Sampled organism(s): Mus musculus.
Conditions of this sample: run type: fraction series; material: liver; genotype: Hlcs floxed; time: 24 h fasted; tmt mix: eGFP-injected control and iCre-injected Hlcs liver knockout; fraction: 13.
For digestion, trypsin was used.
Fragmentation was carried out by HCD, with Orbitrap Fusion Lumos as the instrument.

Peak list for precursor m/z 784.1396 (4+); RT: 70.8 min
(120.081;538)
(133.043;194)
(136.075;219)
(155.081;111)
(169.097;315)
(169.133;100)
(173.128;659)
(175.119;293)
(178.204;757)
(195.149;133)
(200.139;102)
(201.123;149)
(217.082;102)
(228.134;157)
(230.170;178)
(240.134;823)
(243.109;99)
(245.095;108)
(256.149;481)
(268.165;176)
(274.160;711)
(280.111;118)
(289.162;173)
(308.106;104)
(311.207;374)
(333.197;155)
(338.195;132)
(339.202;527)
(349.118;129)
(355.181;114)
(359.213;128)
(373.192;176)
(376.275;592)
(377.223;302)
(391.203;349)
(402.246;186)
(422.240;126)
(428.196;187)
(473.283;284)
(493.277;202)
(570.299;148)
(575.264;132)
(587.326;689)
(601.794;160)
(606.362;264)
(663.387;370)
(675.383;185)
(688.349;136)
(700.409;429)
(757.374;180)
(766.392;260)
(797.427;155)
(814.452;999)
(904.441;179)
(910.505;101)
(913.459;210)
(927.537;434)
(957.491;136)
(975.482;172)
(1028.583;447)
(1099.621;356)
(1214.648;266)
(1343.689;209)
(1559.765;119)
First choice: TVPAAVPGIC[Carbamidomethyl]FLSGGM[Oxidation]SEEDATLNLNAINR
Assignment confidence: 80%
Lower-ranked matches: TVPAAVP[Oxidation]GIC[Carbamidomethyl]FLSGGMSEEDATLNLNAINR (prob. 5%)
The fragments leave the site open.
Protein: Fructose-bisphosphate aldolase B (Aldob, Q91Y97)
Residues: 260-289
Observed mass: 3132.529 Da
Fragment ions for the first candidate:
ion	m/z
y7	814.452
internal PAA	240.134
y5	587.326
a2	173.128
imm. F	120.081
internal VPAA	339.202
y9	1028.583
y8	927.537
y6	700.409
y10	1099.621
y1	175.119
y4	473.283
y11	1214.648
y12	1343.689
internal PAAVPG	493.277
imm. C(cam)	133.043
internal PGIC[Carbamidomethyl]	428.196
y3	402.246
b8-H2O	675.383
internal VPA	268.165
y2	289.162
y7-NH3	797.427
b2	201.123
y5-NH3	570.299
internal PGIC[Carbamidomethyl]FL	688.349
internal PGIC[Carbamidomethyl]F	575.264
internal SGGM[Oxidation]	349.118
b5-H2O	422.240
y14	1559.765
y8-NH3	910.505